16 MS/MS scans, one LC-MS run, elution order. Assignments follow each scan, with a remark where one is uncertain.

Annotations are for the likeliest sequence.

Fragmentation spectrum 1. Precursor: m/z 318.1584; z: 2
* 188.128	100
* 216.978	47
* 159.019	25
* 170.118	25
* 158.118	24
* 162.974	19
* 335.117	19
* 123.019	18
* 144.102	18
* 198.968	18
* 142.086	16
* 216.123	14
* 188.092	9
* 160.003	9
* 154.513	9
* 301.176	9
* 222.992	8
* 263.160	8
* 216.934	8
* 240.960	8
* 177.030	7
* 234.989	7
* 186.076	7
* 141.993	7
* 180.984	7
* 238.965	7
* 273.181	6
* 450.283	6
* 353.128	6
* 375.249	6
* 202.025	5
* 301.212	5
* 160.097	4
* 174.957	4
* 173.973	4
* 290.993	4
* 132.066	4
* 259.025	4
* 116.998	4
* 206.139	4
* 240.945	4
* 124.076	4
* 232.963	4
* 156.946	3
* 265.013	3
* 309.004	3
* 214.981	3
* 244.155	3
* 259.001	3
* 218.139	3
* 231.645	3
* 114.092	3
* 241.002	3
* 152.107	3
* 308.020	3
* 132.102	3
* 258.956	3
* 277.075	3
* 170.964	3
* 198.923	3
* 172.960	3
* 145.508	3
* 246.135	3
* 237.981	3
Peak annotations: -
Rank 1: no peptide assigned

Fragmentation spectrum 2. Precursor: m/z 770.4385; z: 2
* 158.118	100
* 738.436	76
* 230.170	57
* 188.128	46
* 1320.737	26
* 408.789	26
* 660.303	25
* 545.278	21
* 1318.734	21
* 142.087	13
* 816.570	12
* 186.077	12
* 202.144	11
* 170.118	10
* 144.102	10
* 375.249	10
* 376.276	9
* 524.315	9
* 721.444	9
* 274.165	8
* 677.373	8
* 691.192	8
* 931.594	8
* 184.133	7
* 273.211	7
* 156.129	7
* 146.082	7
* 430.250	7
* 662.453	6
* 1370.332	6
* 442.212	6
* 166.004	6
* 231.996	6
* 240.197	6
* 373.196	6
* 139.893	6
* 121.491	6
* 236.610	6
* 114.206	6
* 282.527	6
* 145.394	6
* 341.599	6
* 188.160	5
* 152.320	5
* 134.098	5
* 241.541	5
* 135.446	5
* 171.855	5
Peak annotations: y1 = 376.276; b2 = 430.250; b3 = 545.278; b4 = 660.303; y3-CH4SO = 816.570; y4-CH4SO = 931.594; a1 = 273.211; precursor-CH4SO^2 = 738.436; whole tag = 230.170
Rank 1: [+229.1629]-AEDDM[+15.9949]K[+229.1629]K[+229.1629] [90%]

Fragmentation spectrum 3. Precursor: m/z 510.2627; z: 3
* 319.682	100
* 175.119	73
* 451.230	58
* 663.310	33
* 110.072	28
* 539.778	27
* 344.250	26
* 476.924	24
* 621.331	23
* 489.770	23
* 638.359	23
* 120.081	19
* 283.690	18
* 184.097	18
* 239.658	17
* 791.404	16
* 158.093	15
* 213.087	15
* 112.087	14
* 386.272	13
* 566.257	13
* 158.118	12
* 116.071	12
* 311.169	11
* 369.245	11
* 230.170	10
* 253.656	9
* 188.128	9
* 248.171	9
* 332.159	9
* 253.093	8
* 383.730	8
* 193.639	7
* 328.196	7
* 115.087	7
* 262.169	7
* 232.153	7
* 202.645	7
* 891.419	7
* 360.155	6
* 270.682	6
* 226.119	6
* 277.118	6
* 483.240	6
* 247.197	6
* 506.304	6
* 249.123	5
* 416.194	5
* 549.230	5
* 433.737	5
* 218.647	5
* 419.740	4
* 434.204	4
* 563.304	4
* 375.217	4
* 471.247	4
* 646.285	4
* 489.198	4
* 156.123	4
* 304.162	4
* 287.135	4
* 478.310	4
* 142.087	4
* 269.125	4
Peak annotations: y1 = 175.119; y5 = 663.310; y5^2 = 332.159; y7 = 891.419; y1-NH3 = 158.093; y5-NH3 = 646.285; internal FEDP = 489.198; imm(R-NH3) = 112.087; imm(F) = 120.081; whole tag = 230.170
Rank 1: [+229.1629]-GFGFVEFEDPR [75%]

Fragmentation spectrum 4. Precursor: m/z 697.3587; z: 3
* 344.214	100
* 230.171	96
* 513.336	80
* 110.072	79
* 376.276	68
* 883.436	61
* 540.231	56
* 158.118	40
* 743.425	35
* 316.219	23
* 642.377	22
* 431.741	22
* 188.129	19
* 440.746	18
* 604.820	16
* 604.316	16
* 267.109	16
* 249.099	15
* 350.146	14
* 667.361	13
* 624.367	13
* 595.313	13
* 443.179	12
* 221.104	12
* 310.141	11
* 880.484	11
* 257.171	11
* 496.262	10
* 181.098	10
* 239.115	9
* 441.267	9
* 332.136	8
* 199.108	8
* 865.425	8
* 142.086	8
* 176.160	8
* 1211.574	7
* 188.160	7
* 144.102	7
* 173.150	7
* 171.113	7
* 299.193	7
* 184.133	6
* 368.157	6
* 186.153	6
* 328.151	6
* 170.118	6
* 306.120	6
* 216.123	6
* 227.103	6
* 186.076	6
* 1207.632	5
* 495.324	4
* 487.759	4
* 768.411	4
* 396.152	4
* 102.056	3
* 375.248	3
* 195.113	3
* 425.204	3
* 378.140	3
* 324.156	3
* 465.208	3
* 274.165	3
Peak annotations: y1 = 376.276; y2 = 513.336; y2^2 = 257.171; y3 = 642.377; y4 = 743.425; y5 = 880.484; y5^2 = 440.746; y8 = 1207.632; y8^2 = 604.316; b1 = 344.214; b2 = 441.267; b4 = 667.361; b5 = 768.411; b6 = 883.436; y2-H2O = 495.324; y3-H2O = 624.367; y5-H2O^2 = 431.741; y6-H2O^2 = 496.262; y8-H2O^2 = 595.313; b6-H2O = 865.425; a1 = 316.219; internal PT-CO = 171.113; internal PT-H2O = 181.098; internal PP = 195.113; internal PT = 199.108; internal HT-H2O = 221.104; internal PE = 227.103; internal HT = 239.115; internal EH-H2O = 249.099; internal EH = 267.109; internal PET-H2O = 310.141; internal PPE = 324.156; internal PET = 328.151; internal TEH-H2O = 350.146; internal TEH = 368.157; internal PPET = 425.204; internal PETD = 443.179; internal PTEH = 465.208; internal PPETD = 540.231; imm(E) = 102.056; imm(H) = 110.072; whole tag = 230.171; y8^2+i = 604.820
Rank 1: [+229.1629]-NPPETDPTEHTEHK[+229.1629] [99%]

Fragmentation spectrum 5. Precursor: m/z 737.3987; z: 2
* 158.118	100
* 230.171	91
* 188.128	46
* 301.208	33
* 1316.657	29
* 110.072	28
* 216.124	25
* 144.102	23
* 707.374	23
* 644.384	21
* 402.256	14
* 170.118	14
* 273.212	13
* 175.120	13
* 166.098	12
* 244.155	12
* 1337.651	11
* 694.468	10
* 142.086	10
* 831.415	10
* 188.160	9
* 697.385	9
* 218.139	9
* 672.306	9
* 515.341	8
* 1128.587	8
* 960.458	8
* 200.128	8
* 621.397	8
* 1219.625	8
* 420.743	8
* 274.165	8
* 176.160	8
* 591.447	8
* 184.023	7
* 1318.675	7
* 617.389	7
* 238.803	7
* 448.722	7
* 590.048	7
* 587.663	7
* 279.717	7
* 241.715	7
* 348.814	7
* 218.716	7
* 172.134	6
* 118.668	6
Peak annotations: -
Rank 1: unassigned

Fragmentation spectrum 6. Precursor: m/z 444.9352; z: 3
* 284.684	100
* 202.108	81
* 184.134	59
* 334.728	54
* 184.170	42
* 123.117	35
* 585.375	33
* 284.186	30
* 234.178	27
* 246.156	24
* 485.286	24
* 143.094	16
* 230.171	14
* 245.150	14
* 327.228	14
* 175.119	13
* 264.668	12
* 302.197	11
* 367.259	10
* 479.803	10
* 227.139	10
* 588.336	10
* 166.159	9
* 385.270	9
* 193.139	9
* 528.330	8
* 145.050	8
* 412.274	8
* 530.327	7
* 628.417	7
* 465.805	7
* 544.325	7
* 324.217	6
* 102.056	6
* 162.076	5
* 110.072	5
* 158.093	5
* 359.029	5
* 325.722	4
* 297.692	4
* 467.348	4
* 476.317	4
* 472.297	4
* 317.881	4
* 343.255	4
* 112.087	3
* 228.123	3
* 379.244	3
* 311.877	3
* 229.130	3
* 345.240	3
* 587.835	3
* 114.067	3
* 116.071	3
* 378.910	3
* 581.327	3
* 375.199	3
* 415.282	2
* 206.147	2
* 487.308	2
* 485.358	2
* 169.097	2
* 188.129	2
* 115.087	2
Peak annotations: y1 = 175.119; y2 = 246.156; y3 = 375.199; b1 = 343.255; b2 = 472.297; b3^2 = 415.282; b4^2 = 479.803; b5^2 = 544.325; y1-NH3 = 158.093; y2-NH3 = 229.130; imm(E) = 102.056; imm(R-NH3) = 112.087; whole tag = 230.171
Rank 1: [+229.1629]-LEK[+229.1629]EEAR [90%]

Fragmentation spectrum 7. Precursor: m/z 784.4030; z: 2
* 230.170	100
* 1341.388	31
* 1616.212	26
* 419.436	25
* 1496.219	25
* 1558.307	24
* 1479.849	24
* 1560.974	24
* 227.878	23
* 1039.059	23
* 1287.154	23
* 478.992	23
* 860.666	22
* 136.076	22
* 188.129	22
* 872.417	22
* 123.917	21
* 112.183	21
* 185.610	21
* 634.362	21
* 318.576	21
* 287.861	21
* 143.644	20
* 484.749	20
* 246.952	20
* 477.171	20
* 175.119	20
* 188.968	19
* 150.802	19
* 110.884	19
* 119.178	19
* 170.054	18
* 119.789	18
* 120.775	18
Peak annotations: -
Rank 1: unknown

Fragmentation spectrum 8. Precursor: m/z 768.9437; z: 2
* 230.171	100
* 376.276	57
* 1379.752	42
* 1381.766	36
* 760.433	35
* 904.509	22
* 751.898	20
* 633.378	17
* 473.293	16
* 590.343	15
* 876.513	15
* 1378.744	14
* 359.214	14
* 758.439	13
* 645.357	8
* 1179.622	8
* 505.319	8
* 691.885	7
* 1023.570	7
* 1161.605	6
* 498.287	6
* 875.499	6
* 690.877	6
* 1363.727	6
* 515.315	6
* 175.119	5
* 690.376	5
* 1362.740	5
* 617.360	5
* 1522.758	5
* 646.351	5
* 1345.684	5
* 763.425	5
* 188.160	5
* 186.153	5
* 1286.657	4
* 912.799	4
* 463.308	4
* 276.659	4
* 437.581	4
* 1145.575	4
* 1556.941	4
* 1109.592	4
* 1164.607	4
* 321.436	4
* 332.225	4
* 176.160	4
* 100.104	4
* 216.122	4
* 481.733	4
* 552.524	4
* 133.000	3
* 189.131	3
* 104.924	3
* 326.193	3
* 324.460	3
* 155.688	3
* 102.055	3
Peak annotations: y1 = 376.276; y2 = 505.319; y3 = 633.378; y5 = 875.499; b1 = 359.214; b2 = 515.315; b5 = 904.509; b7 = 1161.605; b2-NH3 = 498.287; b3-NH3 = 645.357; b4-NH3 = 758.439; a5 = 876.513; precursor-NH3^2 = 760.433; imm(E) = 102.055; whole tag = 230.171
Rank 1: [+229.1629]-ERFIEQEK[+229.1629] [99%]

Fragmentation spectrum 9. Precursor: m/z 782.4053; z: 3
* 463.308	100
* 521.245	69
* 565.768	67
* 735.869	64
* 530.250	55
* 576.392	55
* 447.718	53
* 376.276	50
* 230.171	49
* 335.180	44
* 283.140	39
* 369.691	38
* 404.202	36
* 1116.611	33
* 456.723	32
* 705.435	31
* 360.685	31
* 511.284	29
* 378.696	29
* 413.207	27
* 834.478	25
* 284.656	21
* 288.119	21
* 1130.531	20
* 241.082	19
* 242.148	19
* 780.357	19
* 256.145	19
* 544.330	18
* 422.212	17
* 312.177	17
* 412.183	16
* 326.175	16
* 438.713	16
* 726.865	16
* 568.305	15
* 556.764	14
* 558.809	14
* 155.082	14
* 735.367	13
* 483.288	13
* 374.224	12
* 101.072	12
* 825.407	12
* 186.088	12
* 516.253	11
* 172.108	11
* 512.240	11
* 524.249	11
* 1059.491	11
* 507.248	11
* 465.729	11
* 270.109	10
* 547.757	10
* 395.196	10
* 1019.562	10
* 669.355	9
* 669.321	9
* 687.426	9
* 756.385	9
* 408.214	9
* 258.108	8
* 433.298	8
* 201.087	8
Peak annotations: y1 = 376.276; y2 = 463.308; y3 = 576.392; y4 = 705.435; y5 = 834.478; y7 = 1019.562; y8 = 1116.611; y8^2 = 558.809; b2 = 374.224; b3 = 511.284; b3^2 = 256.145; b4 = 568.305; b4^2 = 284.656; b5 = 669.355; b5^2 = 335.180; b6 = 756.385; b6^2 = 378.696; b7^2 = 422.212; b8^2 = 465.729; b9 = 1059.491; b9^2 = 530.250; b10 = 1130.531; b10^2 = 565.768; y4-H2O = 687.426; b5-H2O^2 = 326.175; b6-H2O^2 = 369.691; b7-H2O = 825.407; b7-H2O^2 = 413.207; b8-H2O^2 = 456.723; b9-H2O^2 = 521.245; b10-H2O^2 = 556.764; a3 = 483.288; internal PG = 155.082; internal GQ = 186.088; internal EA = 201.087; internal QE = 258.108; internal SEA-H2O = 270.109; internal PGQ = 283.140; internal SEA = 288.119; internal PGQE = 412.183; imm(Q) = 101.072; whole tag = 230.171
Rank 1: [+229.1629]-GSHGTSSSEAVPGQEELSK[+229.1629] [99%]

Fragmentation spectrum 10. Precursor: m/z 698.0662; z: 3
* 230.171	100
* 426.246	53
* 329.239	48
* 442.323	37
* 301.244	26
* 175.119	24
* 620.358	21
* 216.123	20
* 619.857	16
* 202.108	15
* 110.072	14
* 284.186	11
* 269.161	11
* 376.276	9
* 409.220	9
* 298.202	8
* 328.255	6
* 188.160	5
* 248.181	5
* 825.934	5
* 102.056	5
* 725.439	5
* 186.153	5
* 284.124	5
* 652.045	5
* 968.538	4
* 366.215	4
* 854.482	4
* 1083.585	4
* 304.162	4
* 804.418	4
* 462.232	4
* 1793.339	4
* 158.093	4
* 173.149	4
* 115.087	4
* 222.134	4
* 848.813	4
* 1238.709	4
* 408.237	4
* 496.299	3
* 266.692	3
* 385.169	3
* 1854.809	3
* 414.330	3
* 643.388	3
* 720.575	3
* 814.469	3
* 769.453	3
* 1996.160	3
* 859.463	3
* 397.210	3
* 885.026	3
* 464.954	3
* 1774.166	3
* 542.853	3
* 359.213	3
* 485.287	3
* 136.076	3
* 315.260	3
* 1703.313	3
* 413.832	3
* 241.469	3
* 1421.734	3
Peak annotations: y1 = 175.119; y4 = 426.246; y10 = 1238.709; y10^2 = 619.857; y14^2 = 825.934; b1 = 329.239; b2 = 442.323; b5 = 725.439; b6 = 854.482; b11^2 = 769.453; y1-NH3 = 158.093; y4-H2O = 408.237; y4-NH3 = 409.220; a1 = 301.244; a2 = 414.330; internal PGE = 284.124; internal EPGT = 385.169; internal LPGE = 397.210; imm(E) = 102.056; whole tag = 230.171; y10^2+i = 620.358
Rank 1: [+229.1629]-VLPGEEPGTAK[+229.1629]EPPGR [90%]

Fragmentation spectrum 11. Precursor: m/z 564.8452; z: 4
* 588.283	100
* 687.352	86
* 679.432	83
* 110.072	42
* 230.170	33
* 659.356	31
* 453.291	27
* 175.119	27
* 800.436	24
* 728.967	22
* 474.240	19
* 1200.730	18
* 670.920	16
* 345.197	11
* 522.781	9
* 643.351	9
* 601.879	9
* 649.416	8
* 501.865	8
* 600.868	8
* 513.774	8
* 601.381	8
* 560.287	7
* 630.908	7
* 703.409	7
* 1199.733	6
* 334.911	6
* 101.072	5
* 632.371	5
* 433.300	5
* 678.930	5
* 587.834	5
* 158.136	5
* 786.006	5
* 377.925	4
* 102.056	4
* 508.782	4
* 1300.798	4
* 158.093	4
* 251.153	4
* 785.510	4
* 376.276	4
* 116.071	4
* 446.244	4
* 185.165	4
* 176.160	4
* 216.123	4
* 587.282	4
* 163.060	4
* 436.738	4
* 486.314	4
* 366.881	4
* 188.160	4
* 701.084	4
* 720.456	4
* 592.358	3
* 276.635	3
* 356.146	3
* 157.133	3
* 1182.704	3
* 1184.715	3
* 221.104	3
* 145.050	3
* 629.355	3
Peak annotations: y1 = 175.119; y4^2 = 501.865; y4^3 = 334.911; y5^3 = 377.925; y6^2 = 630.908; y7^2 = 679.432; y7^3 = 453.291; y8^2 = 728.967; y8^3 = 486.314; y9^2 = 785.510; b1 = 345.197; b2 = 474.240; b3 = 588.283; b4 = 687.352; b5 = 800.436; y1-NH3 = 158.093; y7-NH3^2 = 670.920; y8-NH3^2 = 720.456; a2 = 446.244; a3 = 560.287; a4 = 659.356; internal PEE = 356.146; imm(E) = 102.056; whole tag = 230.170; y9^2+i = 786.006
Rank 1: [+229.1629]-DENVIVPEEIK[+229.1629]K[+229.1629]R [99%]

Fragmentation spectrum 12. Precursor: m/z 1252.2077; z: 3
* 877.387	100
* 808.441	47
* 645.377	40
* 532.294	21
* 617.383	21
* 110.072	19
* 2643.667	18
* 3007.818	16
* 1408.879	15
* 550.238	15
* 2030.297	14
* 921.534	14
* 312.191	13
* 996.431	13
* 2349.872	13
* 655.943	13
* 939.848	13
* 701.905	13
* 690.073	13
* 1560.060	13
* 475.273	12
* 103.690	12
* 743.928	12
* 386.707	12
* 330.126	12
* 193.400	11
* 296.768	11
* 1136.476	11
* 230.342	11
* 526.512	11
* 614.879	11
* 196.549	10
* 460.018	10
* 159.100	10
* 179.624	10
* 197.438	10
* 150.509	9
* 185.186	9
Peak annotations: y5 = 550.238; y8 = 877.387; b3 = 475.273; b4 = 532.294; b5 = 645.377; b6 = 808.441; b7 = 921.534; y9-H2O = 996.431; a5 = 617.383; imm(H) = 110.072
Rank 1: [+229.1629]-TGSGLYLGQC[+57.0215]ELC[+57.0215]EC[+57.0215]NGHSDLC[+57.0215]HPETGAC[+57.0215]SR [60%]

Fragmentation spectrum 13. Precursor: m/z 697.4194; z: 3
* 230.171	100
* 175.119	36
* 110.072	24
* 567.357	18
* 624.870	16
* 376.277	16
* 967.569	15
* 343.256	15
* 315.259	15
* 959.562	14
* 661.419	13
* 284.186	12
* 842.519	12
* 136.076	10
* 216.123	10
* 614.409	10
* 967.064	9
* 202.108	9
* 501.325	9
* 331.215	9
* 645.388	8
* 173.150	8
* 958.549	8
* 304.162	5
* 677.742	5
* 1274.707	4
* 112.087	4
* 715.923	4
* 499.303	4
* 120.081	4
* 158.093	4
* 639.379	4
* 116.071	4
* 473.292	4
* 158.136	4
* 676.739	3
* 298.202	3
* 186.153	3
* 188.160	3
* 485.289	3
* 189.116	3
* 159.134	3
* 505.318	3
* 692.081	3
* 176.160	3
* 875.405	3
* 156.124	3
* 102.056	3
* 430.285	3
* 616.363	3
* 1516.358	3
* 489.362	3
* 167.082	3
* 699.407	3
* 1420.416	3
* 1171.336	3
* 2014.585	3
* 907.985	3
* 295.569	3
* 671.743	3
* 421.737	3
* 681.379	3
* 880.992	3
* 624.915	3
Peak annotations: y1 = 175.119; y2 = 304.162; y3 = 661.419; y3^2 = 331.215; y5^2 = 567.357; y6^2 = 624.870; b1 = 343.256; b2 = 430.285; b3 = 501.325; b4 = 614.409; b6 = 842.519; y1-NH3 = 158.093; y6-NH3^2 = 616.363; a1 = 315.259; imm(E) = 102.056; imm(R-NH3) = 112.087; whole tag = 230.171
Rank 1: [+229.1629]-ISALLDDK[+229.1629]DK[+229.1629]ER [99%]

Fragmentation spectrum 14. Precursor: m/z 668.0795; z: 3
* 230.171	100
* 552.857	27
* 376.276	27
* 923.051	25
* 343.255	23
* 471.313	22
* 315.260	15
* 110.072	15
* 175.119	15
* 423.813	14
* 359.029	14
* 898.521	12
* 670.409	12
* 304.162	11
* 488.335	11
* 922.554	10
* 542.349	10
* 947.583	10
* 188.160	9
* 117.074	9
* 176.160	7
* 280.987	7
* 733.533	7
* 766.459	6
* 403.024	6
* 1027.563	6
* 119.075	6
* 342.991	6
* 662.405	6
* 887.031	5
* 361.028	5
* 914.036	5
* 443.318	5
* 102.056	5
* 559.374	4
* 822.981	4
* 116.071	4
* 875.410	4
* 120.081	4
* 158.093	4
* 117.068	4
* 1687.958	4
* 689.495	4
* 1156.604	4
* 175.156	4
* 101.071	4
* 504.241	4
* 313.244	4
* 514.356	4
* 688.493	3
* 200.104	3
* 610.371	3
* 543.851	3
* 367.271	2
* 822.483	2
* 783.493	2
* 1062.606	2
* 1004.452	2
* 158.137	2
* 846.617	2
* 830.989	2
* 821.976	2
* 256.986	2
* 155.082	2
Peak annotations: y1 = 376.276; y2 = 733.533; y2^2 = 367.271; y3 = 846.617; y3^2 = 423.813; y4^2 = 488.335; y5^2 = 552.857; y6^2 = 610.371; y9^2 = 766.459; b1 = 343.255; b2 = 471.313; b3 = 542.349; b4 = 670.409; b5 = 783.493; b6 = 898.521; b7 = 1027.563; b8 = 1156.604; y5-H2O^2 = 543.851; y10-NH3^2 = 821.976; a1 = 315.260; a2 = 443.318; a3 = 514.356; precursor-NH3^3 = 662.405; imm(Q) = 101.071; imm(E) = 102.056; whole tag = 230.171; y10-NH3^2+i = 822.483; y10-NH3^2+2i = 822.981
Rank 1: [+229.1629]-LQAQLDEELK[+229.1629]K[+229.1629] [99%]

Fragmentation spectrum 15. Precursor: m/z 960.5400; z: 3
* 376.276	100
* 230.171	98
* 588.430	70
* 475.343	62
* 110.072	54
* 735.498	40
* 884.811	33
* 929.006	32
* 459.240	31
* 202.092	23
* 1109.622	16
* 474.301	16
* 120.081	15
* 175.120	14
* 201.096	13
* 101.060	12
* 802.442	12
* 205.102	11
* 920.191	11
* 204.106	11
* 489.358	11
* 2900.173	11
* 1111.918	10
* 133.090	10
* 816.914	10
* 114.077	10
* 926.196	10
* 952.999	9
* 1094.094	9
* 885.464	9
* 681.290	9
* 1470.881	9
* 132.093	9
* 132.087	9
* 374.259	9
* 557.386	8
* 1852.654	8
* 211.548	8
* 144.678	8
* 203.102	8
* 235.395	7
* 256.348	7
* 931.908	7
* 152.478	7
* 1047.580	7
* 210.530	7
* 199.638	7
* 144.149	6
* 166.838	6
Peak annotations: -
Rank 1: no reliable match

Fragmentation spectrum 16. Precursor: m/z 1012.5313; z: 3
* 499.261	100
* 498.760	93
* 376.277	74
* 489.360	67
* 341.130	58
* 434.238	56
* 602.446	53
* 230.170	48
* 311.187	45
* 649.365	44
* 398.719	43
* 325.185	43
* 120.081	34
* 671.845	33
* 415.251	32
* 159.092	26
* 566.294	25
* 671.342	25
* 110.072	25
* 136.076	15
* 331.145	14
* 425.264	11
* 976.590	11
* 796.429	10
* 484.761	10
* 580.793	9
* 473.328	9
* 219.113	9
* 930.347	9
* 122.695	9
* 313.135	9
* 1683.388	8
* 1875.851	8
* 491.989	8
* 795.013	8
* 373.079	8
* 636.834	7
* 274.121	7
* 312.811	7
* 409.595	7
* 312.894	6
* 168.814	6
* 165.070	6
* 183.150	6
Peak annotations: y1 = 376.277; y2 = 489.360; y3 = 602.446; b2 = 415.251; b4 = 649.365; b4^2 = 325.185; b5 = 796.429; b5^2 = 398.719; b6^2 = 434.238; b7^2 = 498.760; b9^2 = 636.834; b10-H2O^2 = 671.342; internal FA = 219.113; internal SW = 274.121; imm(H) = 110.072; imm(F) = 120.081; imm(Y) = 136.076; imm(W) = 159.092; whole tag = 230.170; b7^2+i = 499.261; b10-H2O^2+i = 671.845
Rank 1: [+229.1629]-QGPHFAEYLSWEVTGEC[+57.0215]NVLLK[+229.1629] [90%]

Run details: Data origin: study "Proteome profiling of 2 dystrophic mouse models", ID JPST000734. Source organism: Mus musculus. Sample conditions: strain: C57BL/6 background; material: tibialis anterior muscle; health: mixed: healthy and Duchenne muscular dystrophy models; time: 80 weeks of age; multiplexed genotypes: wild type, mdx, mdx52 (3 mice each); fraction: IEF fraction 70. Digested with trypsin. MS instrument: Q Exactive | fragmentation: HCD.